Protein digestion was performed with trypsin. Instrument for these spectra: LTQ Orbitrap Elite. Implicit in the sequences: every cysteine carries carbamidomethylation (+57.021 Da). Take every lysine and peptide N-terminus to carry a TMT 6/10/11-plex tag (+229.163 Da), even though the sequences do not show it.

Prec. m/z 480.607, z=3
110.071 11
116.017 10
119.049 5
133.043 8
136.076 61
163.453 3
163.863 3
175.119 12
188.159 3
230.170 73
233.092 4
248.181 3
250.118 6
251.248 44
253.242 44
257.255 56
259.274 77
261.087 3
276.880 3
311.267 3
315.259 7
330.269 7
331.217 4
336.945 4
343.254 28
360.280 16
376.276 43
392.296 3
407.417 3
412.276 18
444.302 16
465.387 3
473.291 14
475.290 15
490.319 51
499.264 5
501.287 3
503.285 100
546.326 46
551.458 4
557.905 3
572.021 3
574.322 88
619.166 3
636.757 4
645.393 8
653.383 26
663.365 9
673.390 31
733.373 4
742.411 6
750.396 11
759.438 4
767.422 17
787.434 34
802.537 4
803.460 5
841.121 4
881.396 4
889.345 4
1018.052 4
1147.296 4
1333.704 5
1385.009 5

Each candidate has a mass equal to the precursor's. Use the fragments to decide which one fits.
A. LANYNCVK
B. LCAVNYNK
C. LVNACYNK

Which one? B, LCAVNYNK. Number of matched b and y ions: 2 for A, 9 for B and 5 for C.

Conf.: 0.99
What each peak is:
imm. C(cam)	133.043
imm. Y	136.076
tag ion	230.170
a1+	315.259
b1+	343.254
y1+	376.276
y2-NH3+	473.291
a2+	475.290
y2+	490.319
b2+	503.285
a3+	546.326
b3+	574.322
a4+	645.393
y3+	653.383
b4+	673.390
y4-NH3+	750.396
a5+	759.438
y4+	767.422
b5+	787.434